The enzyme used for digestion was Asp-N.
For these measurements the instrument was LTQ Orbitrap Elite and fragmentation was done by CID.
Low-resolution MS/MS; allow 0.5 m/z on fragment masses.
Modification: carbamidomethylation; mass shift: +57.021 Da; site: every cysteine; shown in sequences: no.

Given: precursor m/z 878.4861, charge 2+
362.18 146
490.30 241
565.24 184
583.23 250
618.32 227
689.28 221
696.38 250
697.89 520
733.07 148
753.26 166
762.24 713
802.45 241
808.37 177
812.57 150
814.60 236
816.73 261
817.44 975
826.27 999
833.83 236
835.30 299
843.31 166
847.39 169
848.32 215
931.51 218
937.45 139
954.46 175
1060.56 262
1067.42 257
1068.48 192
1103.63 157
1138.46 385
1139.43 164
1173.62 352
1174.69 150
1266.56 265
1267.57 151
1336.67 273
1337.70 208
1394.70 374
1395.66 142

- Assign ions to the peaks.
  362.18 y3 +KQS; 490.30 y4 +K; 618.32 y5 +K; 689.28 y6 +A; 802.45 y7 +L; 931.51 y8 +E; 1060.56 y9 +E; 1173.62 y10 +L; 1336.67 y11 +Y; 733.07 y12 2+ +K; 814.60 y13 2+ +Y; 583.23 b5; 696.38 b6 +L; 954.46 b8 +EE; 1067.42 b9 +L; 1138.46 b10 +A; 1266.56 b11 +K; 1394.70 b12 +K; 697.89 b12 2+; 762.24 b13 2+ +K; 826.27 b14 2+ +Q; 565.24 b5-H2O; 808.37 b7-NH3; 937.45 b8-NH3; 1068.48 b9 isotope; 1139.43 b10 isotope; 1174.69 y10 isotope; 1267.57 b11 isotope; 1337.70 y11 isotope; 1395.66 b12 isotope

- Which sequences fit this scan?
  1) GAYKYLEELAKKKQS (99%)